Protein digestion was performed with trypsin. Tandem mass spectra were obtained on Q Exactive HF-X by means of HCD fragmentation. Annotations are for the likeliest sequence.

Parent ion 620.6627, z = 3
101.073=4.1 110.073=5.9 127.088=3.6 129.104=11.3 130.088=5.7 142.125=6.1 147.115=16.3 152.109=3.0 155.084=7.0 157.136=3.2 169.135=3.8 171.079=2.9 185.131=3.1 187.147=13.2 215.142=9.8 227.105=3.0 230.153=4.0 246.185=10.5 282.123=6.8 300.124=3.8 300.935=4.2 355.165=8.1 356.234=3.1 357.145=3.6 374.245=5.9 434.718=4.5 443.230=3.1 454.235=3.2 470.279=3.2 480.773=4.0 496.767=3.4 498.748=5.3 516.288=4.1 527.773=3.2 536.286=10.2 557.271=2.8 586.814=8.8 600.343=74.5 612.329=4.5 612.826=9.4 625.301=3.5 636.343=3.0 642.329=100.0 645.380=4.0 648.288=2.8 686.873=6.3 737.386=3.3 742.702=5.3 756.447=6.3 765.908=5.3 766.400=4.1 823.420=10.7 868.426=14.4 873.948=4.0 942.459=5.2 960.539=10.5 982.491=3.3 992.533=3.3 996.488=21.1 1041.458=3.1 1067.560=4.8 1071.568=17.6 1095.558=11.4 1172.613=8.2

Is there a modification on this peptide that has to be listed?
None to report.

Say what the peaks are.
y1 +K: 147.115
y6: 645.380
y10: 1071.568
y10^2+: 536.286
y11 +T: 1172.613
y11^2+: 586.814
y12^2+ +V: 636.343
y13^2+ +T: 686.873
y14^2+ +T: 737.386
y15^2+ +G: 765.908
y16^2+ +D: 823.420
y17^2+ +T: 873.948
b2 +LT: 215.142
y1-H2O: 129.104
y1-NH3: 130.088
y4-NH3: 470.279
y10-NH3^2+: 527.773
b10-H2O: 982.491
a2: 187.147

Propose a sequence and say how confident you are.
LTDGTTVTPNNTASRPSK
Match probability: 99%

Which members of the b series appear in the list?
b2.